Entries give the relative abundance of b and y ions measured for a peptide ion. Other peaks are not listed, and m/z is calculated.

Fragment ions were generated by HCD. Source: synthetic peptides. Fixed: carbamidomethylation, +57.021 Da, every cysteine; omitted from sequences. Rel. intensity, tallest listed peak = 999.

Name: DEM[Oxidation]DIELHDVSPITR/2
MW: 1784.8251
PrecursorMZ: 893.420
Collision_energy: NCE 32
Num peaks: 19
175.119 120 y1
245.077 130 b2
392.112 150 b3
462.749 190 y8^2
486.303 280 y4
507.139 400 b4
519.291 110 y9^2
573.336 350 y5
583.812 140 y10^2
620.223 100 b5
640.354 200 y11^2
672.404 410 y6
749.266 90 b6
771.385 150 y13^2
787.431 599 y7
924.490 999 y8
1037.574 470 y9
1166.616 739 y10
1394.727 150 y12

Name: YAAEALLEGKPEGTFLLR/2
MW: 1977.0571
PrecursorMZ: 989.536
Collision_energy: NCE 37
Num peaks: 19
175.119 280 y1
235.108 360 b2
288.203 30 y2
306.145 240 b3
435.187 140 b4
506.225 170 b5
548.355 30 y4
619.309 100 b6
706.425 280 y6
835.467 50 y7
872.486 40 y16^2
932.520 999 y8
1060.615 140 y9
1117.636 500 y10
1246.679 460 y11
1329.668 30 b13
1359.763 410 y12
1472.847 190 y13
1543.884 100 y14

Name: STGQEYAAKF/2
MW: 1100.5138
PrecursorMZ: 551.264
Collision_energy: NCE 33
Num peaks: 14
166.086 270 y1
189.087 809 b2
246.108 20 b3
294.181 819 y2
365.218 470 y3
374.167 80 b4
436.255 430 y4
503.210 70 b5
599.319 480 y5
666.273 40 b6
728.361 470 y6
856.420 120 y7
913.441 999 y8
1014.489 50 y9

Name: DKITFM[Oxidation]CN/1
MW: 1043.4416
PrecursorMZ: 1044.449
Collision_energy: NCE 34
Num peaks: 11
133.061 30 y1
244.129 370 b2
293.091 999 y2
357.213 260 b3
440.127 789 y3
458.261 310 b4
587.195 220 y4
605.329 380 b5
688.243 130 y5
752.365 100 b6
912.395 40 b7

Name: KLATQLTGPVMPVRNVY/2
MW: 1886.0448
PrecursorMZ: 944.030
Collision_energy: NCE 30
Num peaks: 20
182.081 60 y1
242.186 120 b2
313.223 250 b3
542.330 170 b5
551.294 130 y4
655.414 340 b6
746.937 70 b14^2
747.415 859 y6
756.461 300 b7
803.958 140 b15^2
813.483 170 b8
853.493 350 b16^2
878.455 310 y7
1009.604 160 b10
1074.576 609 y9
1131.598 999 y10
1140.645 230 b11
1232.646 919 y11
1345.730 330 y12
1473.788 100 y13

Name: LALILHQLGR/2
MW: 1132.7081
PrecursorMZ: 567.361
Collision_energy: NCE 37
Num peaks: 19
175.119 90 y1
185.128 679 b2
232.140 80 y2
298.213 629 b3
305.675 330 y5^2
345.224 150 y3
362.217 190 y6^2
411.297 100 b4
418.759 110 y7^2
473.283 340 y4
475.301 110 y8^2
510.819 80 y9^2
610.342 919 y5
661.440 20 b6
723.426 999 y6
789.498 20 b7
836.510 460 y7
949.594 240 y8
1020.631 80 y9

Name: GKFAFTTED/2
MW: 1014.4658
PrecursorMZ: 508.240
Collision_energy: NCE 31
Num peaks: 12
134.045 999 y1
186.124 562 b2
263.087 453 y2
333.192 172 b3
364.135 421 y3
404.229 531 b4
465.183 203 y4
551.298 515 b5
612.251 109 y5
652.345 234 b6
753.393 265 b7
882.436 156 b8

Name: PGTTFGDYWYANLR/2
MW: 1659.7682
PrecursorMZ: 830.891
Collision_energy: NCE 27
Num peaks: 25
155.081 230 b2
175.119 170 y1
256.129 400 b3
288.203 90 y2
357.177 250 b4
402.246 150 y3
473.283 280 y4
504.245 200 b5
561.267 60 b6
636.346 400 y5
652.807 40 y10^2
676.294 320 b7
703.330 40 y11^2
753.854 40 y12^2
782.365 30 y13^2
839.357 80 b8
985.489 549 y7
1025.436 70 b9
1100.516 230 y8
1157.537 999 y9
1188.500 50 b10
1304.606 529 y10
1405.654 240 y11
1506.701 70 y12
1563.723 130 y13

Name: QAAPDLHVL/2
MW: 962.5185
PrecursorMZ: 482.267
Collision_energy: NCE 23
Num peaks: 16
132.102 20 y1
200.103 140 b2
231.170 50 y2
271.140 140 b3
347.200 999 y6^2
367.185 70 b7^2
368.229 60 y3
382.719 160 y7^2
416.719 120 b8^2
481.313 130 y4
483.220 20 b5
596.340 80 y5
693.393 509 y6
733.363 10 b7
764.430 200 y7
835.467 40 y8